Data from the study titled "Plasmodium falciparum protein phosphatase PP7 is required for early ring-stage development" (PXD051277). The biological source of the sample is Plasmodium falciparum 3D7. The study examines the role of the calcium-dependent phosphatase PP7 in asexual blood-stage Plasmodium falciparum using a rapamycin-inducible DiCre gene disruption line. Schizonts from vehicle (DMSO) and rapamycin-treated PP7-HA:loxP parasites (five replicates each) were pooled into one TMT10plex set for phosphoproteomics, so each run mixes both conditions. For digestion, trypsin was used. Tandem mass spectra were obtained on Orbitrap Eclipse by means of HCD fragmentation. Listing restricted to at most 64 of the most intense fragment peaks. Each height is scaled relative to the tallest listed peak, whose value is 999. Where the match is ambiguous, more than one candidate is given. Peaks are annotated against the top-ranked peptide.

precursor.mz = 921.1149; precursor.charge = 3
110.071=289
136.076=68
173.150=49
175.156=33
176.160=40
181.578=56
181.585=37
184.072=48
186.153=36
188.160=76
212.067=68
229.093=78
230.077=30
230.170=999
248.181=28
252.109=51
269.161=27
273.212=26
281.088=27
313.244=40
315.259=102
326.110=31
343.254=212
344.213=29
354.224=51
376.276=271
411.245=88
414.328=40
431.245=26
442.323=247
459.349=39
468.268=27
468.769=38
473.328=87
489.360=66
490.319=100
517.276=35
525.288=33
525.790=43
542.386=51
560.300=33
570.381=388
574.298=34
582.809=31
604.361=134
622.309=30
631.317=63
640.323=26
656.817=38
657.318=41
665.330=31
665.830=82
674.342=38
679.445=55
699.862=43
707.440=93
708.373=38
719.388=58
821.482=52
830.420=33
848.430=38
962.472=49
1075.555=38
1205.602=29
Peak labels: 376.276: y(1), 490.319: y(2), 604.361: y(3), 719.388: y(4), 848.430: y(5), 962.472: y(6), 1075.555: y(7), 343.254: b(1), 442.323: b(2), 570.381: b(3), 707.440: b(4), 354.224: b(4)^2+, 821.482: b(5), 411.245: b(5)^2+, 468.268: b(6)^2+, 525.288: b(7)^2+, 830.420: y(5)-H2O, 315.259: a(1), 414.328: a(2), 542.386: a(3), 679.445: a(4), 229.093: int(NN), 230.077: int(DN), 252.109: int(HN), 281.088: int(S(ph)I), 110.071: imm(H), 230.170: whole tag, 525.790: b(7)^2+ isotope
Match: (tmt)-LVQHNNNNNS(ph)IELNEDNNK(tmt), 0.99
Modifications: a TMT 6/10/11-plex tag on the N-terminus, phosphorylation on S10 and a TMT 6/10/11-plex tag on K19; Theoretical neutral mass: 2760.3234 Da; Precursor mass error: -0.2 ppm; Explained intensity: 70%; Protein: Selenide water dikinase, putative (PF3D7_0910400, Q8I348); Position in protein: 636-654; Species: Plasmodium falciparum; Stretches of unproven order: N8-E12